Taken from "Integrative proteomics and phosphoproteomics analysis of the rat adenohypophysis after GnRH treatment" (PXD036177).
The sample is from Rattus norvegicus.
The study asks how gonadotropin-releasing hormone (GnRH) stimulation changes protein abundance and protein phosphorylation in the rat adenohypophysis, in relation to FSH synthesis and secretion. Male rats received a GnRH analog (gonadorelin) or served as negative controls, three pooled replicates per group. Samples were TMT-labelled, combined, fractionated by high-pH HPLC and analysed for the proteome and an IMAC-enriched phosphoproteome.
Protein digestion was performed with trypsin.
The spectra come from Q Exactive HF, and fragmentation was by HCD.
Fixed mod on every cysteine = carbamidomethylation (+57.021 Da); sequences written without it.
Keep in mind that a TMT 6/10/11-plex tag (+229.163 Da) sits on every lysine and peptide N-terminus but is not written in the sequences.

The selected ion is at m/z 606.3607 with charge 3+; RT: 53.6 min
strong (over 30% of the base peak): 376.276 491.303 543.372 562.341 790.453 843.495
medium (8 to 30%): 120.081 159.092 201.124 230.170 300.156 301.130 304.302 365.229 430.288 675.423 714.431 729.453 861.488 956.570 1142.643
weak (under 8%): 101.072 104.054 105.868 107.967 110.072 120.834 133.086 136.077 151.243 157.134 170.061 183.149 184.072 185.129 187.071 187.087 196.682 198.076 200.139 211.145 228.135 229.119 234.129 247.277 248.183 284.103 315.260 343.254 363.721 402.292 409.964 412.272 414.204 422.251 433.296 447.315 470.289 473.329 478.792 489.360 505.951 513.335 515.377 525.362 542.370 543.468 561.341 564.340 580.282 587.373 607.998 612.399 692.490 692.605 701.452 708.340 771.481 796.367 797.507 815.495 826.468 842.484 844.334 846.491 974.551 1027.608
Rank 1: LSIWNIADIADK
ID confidence: 0.99
Mods: only the fixed ones
Chemical formula: C78[13C]8H139N17[15N]2O23
Error: +5.6 ppm
Intensity explained: 78%
Bond coverage: 11 of 11
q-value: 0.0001
Precursor neutral mass: 1816.060 Da
What each peak is:
- 376.28: y1
- 491.30: y2
- 562.34: y3
- 675.42: y4
- 790.45: y5
- 861.49: y6
- 343.25: b1
- 430.29: b2
- 543.37: b3
- 729.45: b4
- 843.50: b5
- 956.57: b6
- 1027.61: b7
- 1142.64: b8
- 412.27: b2-H2O
- 525.36: b3-H2O
- 826.47: b5-NH3
- 315.26: a1
- 402.29: a2
- 515.38: a3
- 701.45: a4
- 815.50: a5
- 157.13: int. IA-CO
- 185.13: int. IA
- 187.07: int. AD
- 200.14: int. NI-CO
- 201.12: int. SI
- 228.14: int. NI
- 229.12: int. DI
- 300.16: int. IAD
- 301.13: int. WN
- 159.09: immonium W
- 230.17: tag ion